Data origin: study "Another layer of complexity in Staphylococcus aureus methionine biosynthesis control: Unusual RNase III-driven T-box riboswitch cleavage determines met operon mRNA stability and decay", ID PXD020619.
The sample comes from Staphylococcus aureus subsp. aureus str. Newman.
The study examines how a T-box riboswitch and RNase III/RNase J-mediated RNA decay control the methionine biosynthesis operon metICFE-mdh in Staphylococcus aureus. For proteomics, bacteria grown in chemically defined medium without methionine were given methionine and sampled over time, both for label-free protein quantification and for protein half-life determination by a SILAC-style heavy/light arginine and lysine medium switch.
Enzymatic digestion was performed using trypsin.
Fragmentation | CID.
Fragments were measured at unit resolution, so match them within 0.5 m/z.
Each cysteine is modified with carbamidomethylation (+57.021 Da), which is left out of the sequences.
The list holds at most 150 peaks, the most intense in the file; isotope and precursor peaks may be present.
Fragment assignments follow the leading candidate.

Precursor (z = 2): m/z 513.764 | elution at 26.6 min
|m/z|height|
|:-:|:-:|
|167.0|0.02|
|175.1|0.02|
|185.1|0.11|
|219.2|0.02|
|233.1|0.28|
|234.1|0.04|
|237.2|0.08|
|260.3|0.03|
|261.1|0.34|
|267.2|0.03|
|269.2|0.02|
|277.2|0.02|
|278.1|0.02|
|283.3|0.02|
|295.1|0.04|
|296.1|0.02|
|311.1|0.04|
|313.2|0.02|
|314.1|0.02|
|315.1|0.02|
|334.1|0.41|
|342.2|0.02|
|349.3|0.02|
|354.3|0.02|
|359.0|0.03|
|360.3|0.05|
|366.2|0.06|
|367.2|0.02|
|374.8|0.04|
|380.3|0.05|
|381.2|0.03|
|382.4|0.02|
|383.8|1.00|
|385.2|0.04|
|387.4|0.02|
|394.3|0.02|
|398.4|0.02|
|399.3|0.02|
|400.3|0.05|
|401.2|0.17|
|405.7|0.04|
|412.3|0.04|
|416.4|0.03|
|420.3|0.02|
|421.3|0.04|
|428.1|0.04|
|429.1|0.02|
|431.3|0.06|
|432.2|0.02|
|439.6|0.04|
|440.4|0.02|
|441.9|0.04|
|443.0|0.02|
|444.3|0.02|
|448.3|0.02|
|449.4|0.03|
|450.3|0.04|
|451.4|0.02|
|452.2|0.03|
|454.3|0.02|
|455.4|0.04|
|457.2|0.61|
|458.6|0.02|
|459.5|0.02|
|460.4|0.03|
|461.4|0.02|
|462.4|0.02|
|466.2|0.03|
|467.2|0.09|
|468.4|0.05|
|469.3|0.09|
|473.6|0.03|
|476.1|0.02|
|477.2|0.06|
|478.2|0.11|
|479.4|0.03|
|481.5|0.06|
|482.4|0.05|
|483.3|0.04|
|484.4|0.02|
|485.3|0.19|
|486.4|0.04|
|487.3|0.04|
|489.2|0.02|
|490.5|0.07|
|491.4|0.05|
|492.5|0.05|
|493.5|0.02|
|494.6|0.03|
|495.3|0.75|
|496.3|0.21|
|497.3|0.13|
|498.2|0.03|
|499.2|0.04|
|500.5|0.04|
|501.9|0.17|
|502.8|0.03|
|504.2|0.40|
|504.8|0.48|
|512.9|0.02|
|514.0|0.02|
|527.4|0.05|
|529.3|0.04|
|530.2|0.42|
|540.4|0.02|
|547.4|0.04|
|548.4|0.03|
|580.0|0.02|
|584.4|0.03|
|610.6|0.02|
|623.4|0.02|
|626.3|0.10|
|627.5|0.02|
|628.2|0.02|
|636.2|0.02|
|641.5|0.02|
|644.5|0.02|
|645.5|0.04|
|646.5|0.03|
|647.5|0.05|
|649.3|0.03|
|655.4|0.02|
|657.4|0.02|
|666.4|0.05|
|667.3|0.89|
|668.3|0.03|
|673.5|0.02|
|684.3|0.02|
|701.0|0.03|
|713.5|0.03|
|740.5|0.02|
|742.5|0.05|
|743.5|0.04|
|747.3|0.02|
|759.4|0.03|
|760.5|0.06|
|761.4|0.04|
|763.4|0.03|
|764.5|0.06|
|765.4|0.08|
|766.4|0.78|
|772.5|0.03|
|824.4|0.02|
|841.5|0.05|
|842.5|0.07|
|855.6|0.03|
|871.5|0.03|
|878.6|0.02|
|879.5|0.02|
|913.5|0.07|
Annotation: 185.1 y(1), 314.1 y(2), 401.2 y(3), 530.2 y(4), 667.3 y(5), 334.1 y(5)^2, 766.4 y(6), 383.8 y(6)^2, 913.5 y(7), 457.2 y(7)^2, 261.1 b(2), 360.3 b(3), 626.3 b(5), 842.5 b(7), 649.3 y(5)-H2O, 233.1 a(2), 469.3 a(4), 504.8 precursor-H2O^2, 627.5 b(5) iso1, 668.3 y(5) iso1
Peptide: IFVHESER[Label:13C(6)15N(4)] (near certain)
Mods: a heavy SILAC label on R8; Theoretical neutral mass: 1025.5170 Da; Intensity explained: 50%; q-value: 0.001; Taxon: Staphylococcus aureus; Measured neutral mass: 1025.513 Da